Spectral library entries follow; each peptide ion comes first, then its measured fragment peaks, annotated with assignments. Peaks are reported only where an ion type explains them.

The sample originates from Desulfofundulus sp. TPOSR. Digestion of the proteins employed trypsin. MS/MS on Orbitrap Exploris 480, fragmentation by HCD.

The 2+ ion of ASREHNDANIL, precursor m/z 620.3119
132.103	2	y1
159.077	3	b2
245.188	3	y2
301.117	2	internal NDA
348.166	3	b6 2+
405.680	18	b7 2+
427.201	3	b4-NH3
432.193	2	b8-H2O 2+
432.687	2	b8-NH3 2+
441.199	29	b8 2+
489.218	5	b9-H2O 2+
489.707	12	b9-NH3 2+
498.221	100	b9 2+
546.253	4	b10-NH3 2+
554.764	15	b10 2+
581.286	5	b5
611.799	6	precursor-NH3 2+
695.327	3	b6
810.356	8	b7
881.393	8	b8
967.440	2	a9
978.415	2	b9-NH3
995.434	22	b9
How sure: 99%

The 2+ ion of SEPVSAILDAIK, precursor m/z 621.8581
102.056	7	imm. E
129.103	8	y1-H2O
147.114	13	y1
169.135	55	internal PV-CO
189.088	25	a2
197.130	27	internal PV
217.083	21	b2
284.161	6	internal PVS
331.237	6	y3
468.286	7	internal PVSAI
504.813	7	y10-H2O 2+
513.816	58	y10 2+
559.350	9	y5
672.436	12	y6
743.470	12	y7
830.503	100	y8
929.568	18	y9
1026.624	41	y10
How sure: 90%